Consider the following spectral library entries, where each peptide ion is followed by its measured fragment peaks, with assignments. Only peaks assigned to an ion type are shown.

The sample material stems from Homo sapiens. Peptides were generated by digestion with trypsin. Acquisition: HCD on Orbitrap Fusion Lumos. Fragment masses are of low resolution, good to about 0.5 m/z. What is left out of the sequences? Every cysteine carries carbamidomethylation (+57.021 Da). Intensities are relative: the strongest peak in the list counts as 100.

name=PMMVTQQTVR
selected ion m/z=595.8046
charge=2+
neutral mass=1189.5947
mz;RA;Ion
175.12;10;y1
201.16;65;a2
229.12;53;b2
360.20;31;b3
361.11;4;b3 isotope
375.44;4;y3
431.14;6;a4
459.21;11;b4
503.30;9;y4
586.92;8;precursor-H2O 2+
631.46;10;y5
632.38;3;y5 isotope
688.41;3;b6
732.48;59;y6
733.47;18;y6 isotope
831.49;47;y7
832.54;15;y7 isotope
962.59;100;y8
963.52;42;y8 isotope
1093.66;33;y9
1094.58;19;y9 isotope
END
How sure: very strong, 99%